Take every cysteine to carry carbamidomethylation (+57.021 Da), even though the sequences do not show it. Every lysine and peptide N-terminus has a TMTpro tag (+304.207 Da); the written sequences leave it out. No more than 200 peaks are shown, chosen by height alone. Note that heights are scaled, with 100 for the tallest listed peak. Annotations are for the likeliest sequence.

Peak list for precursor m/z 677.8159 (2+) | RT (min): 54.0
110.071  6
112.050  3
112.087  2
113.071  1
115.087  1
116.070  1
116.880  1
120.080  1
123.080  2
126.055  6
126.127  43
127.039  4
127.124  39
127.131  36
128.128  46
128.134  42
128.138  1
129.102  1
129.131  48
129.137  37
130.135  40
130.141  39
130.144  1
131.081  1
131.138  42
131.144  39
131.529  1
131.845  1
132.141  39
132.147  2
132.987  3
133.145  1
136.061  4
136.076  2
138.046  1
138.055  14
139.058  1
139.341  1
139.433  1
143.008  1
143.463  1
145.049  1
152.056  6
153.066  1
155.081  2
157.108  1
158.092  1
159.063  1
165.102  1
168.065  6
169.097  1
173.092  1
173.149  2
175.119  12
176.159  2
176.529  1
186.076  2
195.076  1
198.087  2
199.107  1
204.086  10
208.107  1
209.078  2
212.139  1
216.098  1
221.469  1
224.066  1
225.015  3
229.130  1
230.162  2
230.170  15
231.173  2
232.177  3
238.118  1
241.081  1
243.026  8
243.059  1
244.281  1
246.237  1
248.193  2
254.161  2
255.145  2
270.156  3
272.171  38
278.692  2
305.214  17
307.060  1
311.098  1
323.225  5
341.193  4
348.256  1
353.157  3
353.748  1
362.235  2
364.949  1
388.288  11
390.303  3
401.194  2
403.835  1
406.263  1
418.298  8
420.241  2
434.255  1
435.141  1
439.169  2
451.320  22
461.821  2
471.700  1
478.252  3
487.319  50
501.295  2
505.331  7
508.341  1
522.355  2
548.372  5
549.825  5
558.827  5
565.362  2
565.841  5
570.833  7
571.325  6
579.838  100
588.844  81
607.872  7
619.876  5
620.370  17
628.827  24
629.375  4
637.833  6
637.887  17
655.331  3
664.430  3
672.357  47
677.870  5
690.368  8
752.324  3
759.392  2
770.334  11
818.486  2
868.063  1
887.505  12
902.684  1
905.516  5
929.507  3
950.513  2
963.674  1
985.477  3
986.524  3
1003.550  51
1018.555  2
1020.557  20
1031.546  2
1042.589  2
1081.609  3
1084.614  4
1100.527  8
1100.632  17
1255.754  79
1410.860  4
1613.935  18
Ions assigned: 175.119 y_1, 272.171 y_2, 439.169 y_3, 770.334 y_6, 418.298 b_1, 157.108 y_1-H2O, 158.092 y_1-NH3, 254.161 y_2-H2O, 255.145 y_2-NH3, 341.193 y_3-H3PO4, 478.252 y_4-H3PO4, 672.357 y_6-H3PO4, 752.324 y_6-H2O, 487.319 b_2-H3PO4, 818.486 b_5-H3PO4, 985.477 b_6-H3PO4, 390.303 a_1, 628.827 precursor-H3PO4^2, 110.071 Imm-H, 112.087 Imm-R-NH3, 305.214 tag ion, 126.127 reporter ion, 127.124 reporter ion, 127.131 reporter ion, 128.128 reporter ion, 128.134 reporter ion, 128.138 reporter ion, 129.131 reporter ion, 129.137 reporter ion, 130.135 reporter ion, 130.141 reporter ion, 130.144 reporter ion, 131.138 reporter ion, 131.144 reporter ion, 132.141 reporter ion, 132.147 reporter ion, 133.145 reporter ion
Interpretation: LS[Phospho]PPHS[Phospho]PR
Confidence: firm, 99%
PTMs: phosphorylation on S2 and phosphorylation on S6 | Theoretical neutral mass: 1353.6168 Da | Mass error: +0.3 ppm | Matched intensity: 49% | Bond coverage: 5 of 7 | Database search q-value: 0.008 | Organism: Mus musculus | Residues whose order the peaks leave open: P3-H5

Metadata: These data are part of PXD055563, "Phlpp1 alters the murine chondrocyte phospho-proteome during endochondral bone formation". Source organism: Mus musculus. Sample details: material: chondrocytes; extract: phosphopeptide enriched (Fe-NTA); fraction: 12. Digestion: trypsin. MS instrument: Orbitrap Fusion Lumos.